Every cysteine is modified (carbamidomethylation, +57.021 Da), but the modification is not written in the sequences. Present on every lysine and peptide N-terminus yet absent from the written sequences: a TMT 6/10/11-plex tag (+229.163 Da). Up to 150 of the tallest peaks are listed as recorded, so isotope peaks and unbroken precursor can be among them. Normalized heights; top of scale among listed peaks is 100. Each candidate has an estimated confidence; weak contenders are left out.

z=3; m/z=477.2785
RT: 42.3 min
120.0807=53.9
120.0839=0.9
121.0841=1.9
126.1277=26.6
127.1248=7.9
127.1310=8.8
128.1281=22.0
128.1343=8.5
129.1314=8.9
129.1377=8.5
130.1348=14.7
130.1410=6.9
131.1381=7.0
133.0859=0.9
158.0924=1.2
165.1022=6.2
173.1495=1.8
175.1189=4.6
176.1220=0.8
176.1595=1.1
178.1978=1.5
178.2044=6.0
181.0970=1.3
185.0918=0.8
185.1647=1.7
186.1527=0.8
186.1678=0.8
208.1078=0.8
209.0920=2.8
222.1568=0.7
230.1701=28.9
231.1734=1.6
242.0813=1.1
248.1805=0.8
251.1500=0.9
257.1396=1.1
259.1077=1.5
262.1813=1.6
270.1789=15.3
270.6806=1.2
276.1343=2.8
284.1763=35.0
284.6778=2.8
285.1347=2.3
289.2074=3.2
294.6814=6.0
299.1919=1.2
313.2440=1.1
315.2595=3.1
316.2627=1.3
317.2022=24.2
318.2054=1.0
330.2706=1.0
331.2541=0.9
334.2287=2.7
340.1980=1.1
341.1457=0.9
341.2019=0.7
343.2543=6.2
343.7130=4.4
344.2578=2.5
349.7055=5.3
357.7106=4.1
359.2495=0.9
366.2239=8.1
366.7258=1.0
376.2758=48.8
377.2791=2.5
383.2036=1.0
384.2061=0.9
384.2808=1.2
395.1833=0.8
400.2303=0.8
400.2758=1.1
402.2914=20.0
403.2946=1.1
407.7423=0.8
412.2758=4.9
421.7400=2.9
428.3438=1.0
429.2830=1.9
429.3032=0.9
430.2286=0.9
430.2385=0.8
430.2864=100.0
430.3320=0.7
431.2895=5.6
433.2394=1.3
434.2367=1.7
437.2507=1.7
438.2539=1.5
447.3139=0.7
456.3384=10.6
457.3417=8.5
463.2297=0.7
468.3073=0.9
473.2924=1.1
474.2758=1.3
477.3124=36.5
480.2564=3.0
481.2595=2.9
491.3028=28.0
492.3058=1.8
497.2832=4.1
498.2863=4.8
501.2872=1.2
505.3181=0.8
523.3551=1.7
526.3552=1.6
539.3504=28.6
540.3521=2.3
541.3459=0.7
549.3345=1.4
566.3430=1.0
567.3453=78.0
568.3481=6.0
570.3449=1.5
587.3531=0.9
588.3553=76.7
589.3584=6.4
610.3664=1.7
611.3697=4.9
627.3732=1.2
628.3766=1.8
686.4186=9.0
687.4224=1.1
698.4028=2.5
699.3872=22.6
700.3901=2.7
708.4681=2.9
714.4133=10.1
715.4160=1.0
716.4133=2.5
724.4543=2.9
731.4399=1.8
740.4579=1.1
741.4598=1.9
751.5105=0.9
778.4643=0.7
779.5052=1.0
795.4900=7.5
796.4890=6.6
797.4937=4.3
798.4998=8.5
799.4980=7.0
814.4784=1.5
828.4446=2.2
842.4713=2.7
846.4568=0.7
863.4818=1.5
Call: SLHFQPDK, 0.99
Molecular formula: C60[13C]8H106N14[15N]2O17 | Theoretical neutral mass: 1428.8131 Da | Precursor mass error: +0.4 ppm | Share of listed intensity explained: 76% | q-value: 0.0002 | Species: Mus musculus | Neutral mass: 1428.814 Da
Labelled peaks: b2 430.2864; b3 567.3453; y3 588.3553; immonium F 120.0807; y1 376.2758; b3²⁺ 284.1763; tag ion 230.1701; a3 539.3504; y2 491.3028; reporter 126.1277; b1 317.2022; y4-NH3 699.3872; reporter 128.1281; a2 402.2914; reporter 130.1348; b4 714.4133; a4 686.4186; reporter 129.1314; reporter 127.1310; reporter 128.1343; reporter 129.1377; reporter 127.1248; reporter 131.1381; reporter 130.1410; y3 iso1 589.3584; b3 iso1 568.3481; y3²⁺ 294.6814; b2 iso1 431.2895; y4-H2O²⁺ 349.7055; b2-H2O 412.2758; b4²⁺ 357.7106; a1 289.2074; b5²⁺ 421.7400; int(FQ) 276.1343; b3²⁺ iso1 284.6778; b5 842.4713; y4-NH3 iso1 700.3901; y1 iso1 377.2791; y4-H2O 698.4028; y4 716.4133; a3 iso1 540.3521; int(HF) 285.1347; immonium F iso1 121.0841; y2 iso1 492.3058; tag ion iso1 231.1734; y3-H2O 570.3449; y5 863.4818; a5 814.4784; b3-H2O 549.3345; y2-NH3 474.2758; y2-H2O 473.2924; int(HF-CO) 257.1396; a2 iso1 403.2946; a4 iso1 687.4224; parent²⁺ 715.4160; b1 iso1 318.2054; y1-NH3 359.2495; int(LH) 251.1500; int(QPD) 341.1457; y5-NH3 846.4568

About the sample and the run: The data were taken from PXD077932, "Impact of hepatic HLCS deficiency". The sample analysed here came from Mus musculus. The protein sample was treated with trypsin for digestion. The mass spectrometer used was Orbitrap Fusion Lumos, with HCD as the fragmentation method.